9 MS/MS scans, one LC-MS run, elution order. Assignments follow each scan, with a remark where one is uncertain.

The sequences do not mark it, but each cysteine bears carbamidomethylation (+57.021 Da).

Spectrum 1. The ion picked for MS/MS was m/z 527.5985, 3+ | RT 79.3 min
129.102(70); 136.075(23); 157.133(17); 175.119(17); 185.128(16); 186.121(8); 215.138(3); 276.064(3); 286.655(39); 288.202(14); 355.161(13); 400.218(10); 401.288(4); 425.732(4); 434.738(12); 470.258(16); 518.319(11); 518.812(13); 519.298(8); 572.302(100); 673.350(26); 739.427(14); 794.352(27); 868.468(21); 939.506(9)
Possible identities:
  GKAYVCDLTPEQAK as its M+1 isotope: strong, 90%
Assignments: 572.302 y5; 286.655 y5(2+); 673.350 y6; 186.121 b2; 519.298 b5; 794.352 b7; 129.102 y1-18; 215.138 int(LT); 276.064 int(CD); 355.161 int(PEQ); 136.075 Imm-Y

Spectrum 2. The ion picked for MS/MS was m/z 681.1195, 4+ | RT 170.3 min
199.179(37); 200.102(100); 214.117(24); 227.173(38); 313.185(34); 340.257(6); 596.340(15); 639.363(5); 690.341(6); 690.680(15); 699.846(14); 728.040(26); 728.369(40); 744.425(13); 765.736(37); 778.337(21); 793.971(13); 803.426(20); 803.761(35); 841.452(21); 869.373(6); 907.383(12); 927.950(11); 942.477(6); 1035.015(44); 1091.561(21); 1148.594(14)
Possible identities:
  AQIILLGQSVKVESGTVKDETWYR as its M+1 isotope: strong, 90%
Assignments: 869.373 y6; 942.477 y16(2+); 1035.015 y18(2+); 690.341 y18(3+); 1091.561 y19(2+); 728.040 y19(3+); 765.736 y20(3+); 803.426 y21(3+); 200.102 b2; 313.185 b3; 199.179 int(II-28); 227.173 int(II); 340.257 int(IIL); 690.680 y18(3+) iso1; 728.369 y19(3+) iso1; 803.761 y21(3+) iso1

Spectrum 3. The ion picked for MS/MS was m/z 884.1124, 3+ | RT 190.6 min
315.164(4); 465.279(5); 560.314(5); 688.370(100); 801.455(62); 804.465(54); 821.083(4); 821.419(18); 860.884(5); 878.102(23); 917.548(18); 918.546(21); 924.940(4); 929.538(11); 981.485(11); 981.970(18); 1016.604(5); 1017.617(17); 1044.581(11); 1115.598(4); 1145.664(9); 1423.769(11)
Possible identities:
  GMGNGDNFKHLYSLADKLGAAVGASR as its M+1 isotope: weak, 50%
  something else: weak, 50%
Assignments: 560.314 y6; 688.370 y8; 801.455 y9; 929.538 y10; 465.279 y10(2+); 1044.581 y11; 1115.598 y12; 821.083 y24(3+); 860.884 b16(2+); 924.940 b17(2+); 981.485 b18(2+); 878.102 precursor-17(3+); 315.164 int(ADK); 821.419 y24(3+) iso1

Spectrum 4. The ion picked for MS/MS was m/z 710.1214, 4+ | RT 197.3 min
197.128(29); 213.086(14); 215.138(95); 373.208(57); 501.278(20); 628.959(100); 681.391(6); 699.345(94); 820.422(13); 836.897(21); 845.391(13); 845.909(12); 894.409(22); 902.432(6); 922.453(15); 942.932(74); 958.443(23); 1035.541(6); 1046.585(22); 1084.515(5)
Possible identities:
  ASEDTRLPVDIDYTTISGLSKEIQGK as its M+1 isotope: weak, 60%
  something else: weak, 40%
Assignments: 1046.585 y10; 681.391 y13(2+); 820.422 y15(2+); 1084.515 b10

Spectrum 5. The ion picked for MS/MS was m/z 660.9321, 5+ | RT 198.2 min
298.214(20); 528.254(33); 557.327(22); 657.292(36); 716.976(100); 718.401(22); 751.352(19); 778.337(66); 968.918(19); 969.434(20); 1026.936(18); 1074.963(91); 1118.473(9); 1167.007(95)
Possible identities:
  ALLLDTLKVPSPDCYLRPEGMSWEEHSR as its M+1 isotope: weak, 45%
  ALLLDTIKVPSPDCYLRPEGMSWEEHSR as its M+1 isotope: weak, 45%
The I/L forms fit the peaks equally well.
Assignments for the leading candidate: 528.254 y4; 657.292 y5; 1118.473 y9; 968.918 y15(2+); 1074.963 y17(2+); 716.976 y17(3+); 1167.007 y19(2+); 778.337 y19(3+); 298.214 b3

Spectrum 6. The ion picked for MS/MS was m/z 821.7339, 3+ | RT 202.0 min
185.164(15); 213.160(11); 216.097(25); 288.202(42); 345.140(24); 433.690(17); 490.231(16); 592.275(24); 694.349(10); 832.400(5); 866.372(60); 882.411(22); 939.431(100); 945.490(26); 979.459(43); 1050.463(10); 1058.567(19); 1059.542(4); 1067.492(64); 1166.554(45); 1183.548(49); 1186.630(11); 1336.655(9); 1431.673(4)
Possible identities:
  NAHADNTAALFGIVQGGMYQDLR as its M+1 isotope: strong, 90%
Assignments: 288.202 y2; 694.349 y5; 882.411 y7; 939.431 y8; 1067.492 y9; 1166.554 y10; 1336.655 y12; 866.372 b9; 433.690 b9(2+); 979.459 b10; 490.231 b10(2+); 1183.548 b12; 592.275 b12(2+); 1050.463 y9-17; 185.164 int(IV-28); 213.160 int(IV); 216.097 int(NT)

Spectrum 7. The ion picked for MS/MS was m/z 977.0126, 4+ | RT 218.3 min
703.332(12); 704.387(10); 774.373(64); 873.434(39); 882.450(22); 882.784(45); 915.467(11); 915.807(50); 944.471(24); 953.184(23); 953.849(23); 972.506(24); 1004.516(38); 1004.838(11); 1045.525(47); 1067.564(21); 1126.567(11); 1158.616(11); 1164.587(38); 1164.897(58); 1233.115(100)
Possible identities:
  ILGKPENREDALAMLADLSGREHQVLTAVALDDGQR as its M+3 isotope: weak, 55%
  something else: weak, 45%
Assignments: 703.332 y6; 774.373 y7; 873.434 y8; 944.471 y9; 1045.525 y10; 1158.616 y11; 704.387 b13(2+); 882.450 b24(3+); 915.467 b25(3+); 953.184 b26(3+); 882.784 b24(3+) iso1; 915.807 b25(3+) iso1

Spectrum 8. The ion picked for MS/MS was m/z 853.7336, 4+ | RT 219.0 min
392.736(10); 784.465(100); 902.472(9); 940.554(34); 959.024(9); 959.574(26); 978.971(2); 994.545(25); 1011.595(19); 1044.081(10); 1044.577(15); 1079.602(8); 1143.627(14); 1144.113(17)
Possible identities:
  IVFLHHVLPGPASQSYGLAVAQLAGVPTAVIQR as its M+2 isotope: strong, 90%
Assignments: 784.465 y7; 392.736 y7(2+); 940.554 y9; 1011.595 y10; 959.574 b8; 902.472 b17(2+); 959.024 b18(2+); 994.545 b19(2+); 1044.081 b20(2+); 1079.602 b21(2+); 1143.627 b22(2+); 1044.577 b20(2+) iso1

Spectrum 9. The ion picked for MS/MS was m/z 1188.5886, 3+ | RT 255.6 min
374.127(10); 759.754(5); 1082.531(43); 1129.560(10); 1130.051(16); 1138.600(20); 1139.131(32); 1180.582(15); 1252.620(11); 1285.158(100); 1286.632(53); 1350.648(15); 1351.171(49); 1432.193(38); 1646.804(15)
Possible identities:
  LLGSNDVYMPITPMFHVHAWGIPYAATMLGMK as its M+2 isotope: weak, 55%
  something else: weak, 45%
Assignments: 1082.531 y10; 1252.620 y12; 1646.804 y15; 1129.560 y20(2+); 1285.158 y23(2+); 1350.648 y24(2+); 1432.193 y25(2+); 1286.632 b12-18; 374.127 int(GSND)

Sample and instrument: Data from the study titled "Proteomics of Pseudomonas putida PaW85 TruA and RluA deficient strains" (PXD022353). The sample was prepared from Pseudomonas putida KT2440. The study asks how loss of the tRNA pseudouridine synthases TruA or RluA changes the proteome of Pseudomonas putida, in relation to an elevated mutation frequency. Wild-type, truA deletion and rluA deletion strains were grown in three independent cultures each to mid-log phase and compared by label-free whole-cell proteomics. Experimental condition: strain: PaW85 (KT2440 isogenic); material: whole cells; genotype: wild type; medium: M9 glucose + casamino acids; time: mid-log phase. The peptides come from proteins digested with trypsin. Run on LTQ Orbitrap XL.